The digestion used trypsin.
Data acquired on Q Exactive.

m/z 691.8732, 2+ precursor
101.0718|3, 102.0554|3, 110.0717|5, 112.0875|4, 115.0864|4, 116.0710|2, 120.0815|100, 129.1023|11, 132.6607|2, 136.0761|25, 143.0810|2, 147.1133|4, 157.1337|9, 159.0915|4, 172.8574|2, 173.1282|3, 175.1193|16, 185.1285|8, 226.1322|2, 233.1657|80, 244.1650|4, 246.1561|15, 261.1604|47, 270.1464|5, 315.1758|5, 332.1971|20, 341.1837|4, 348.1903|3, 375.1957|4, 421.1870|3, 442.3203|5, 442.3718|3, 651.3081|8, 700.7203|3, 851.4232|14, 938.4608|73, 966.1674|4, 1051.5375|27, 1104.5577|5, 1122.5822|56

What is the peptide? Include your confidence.
FIALSSLFEEAR
Posterior probability: 0.99

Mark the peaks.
{"102.06": "immonium E", "112.09": "immonium R-NH3", "120.08": "immonium F", "157.13": "int IA-CO", "175.12": "y1", "185.13": "int IA", "233.17": "a2", "246.16": "y2", "261.16": "b2", "332.20": "b3", "348.19": "int SLF", "375.20": "y3", "651.31": "y5", "851.42": "y7", "938.46": "y8", "1051.54": "y9", "1104.56": "y10-H2O", "1122.58": "y10"}